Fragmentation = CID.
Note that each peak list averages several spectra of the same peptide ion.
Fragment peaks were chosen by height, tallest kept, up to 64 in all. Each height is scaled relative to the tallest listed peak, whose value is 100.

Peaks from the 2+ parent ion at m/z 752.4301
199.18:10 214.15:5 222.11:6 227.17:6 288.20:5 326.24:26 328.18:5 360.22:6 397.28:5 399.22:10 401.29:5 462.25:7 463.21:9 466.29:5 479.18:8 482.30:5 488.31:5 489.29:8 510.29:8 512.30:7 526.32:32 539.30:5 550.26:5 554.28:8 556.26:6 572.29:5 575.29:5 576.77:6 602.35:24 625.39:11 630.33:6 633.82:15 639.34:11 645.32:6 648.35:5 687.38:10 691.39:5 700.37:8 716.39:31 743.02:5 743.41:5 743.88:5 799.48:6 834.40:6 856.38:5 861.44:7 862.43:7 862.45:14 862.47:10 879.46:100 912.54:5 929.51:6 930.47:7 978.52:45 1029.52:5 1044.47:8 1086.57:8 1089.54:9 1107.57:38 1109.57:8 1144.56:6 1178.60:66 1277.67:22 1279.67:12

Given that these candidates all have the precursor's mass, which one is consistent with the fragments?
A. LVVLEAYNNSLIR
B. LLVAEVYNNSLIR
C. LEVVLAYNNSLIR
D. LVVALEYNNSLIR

Answer B: LLVAEVYNNSLIR.

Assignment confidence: confident, 99%
Ions assigned:
- 199.18: a(2)
- 227.17: b(2)
- 288.20: y(2)
- 326.24: b(3)
- 397.28: b(4)
- 399.22: internal VAEV
- 401.29: y(3)
- 463.21: internal AEVY
- 479.18: internal YNNS
- 488.31: y(4)
- 526.32: b(5)
- 554.28: y(9)++
- 602.35: y(5)
- 625.39: b(6)
- 630.33: y(11)-H2O++
- 639.34: y(11)++
- 687.38: y(12)-NH3++
- 716.39: y(6)
- 743.41: prec-H2O++
- 861.44: y(7)-H2O
- 862.45: y(7)-NH3
- 879.46: y(7)
- 978.52: y(8)
- 1089.54: y(9)-H2O
- 1107.57: y(9)
- 1178.60: y(10)
- 1277.67: y(11)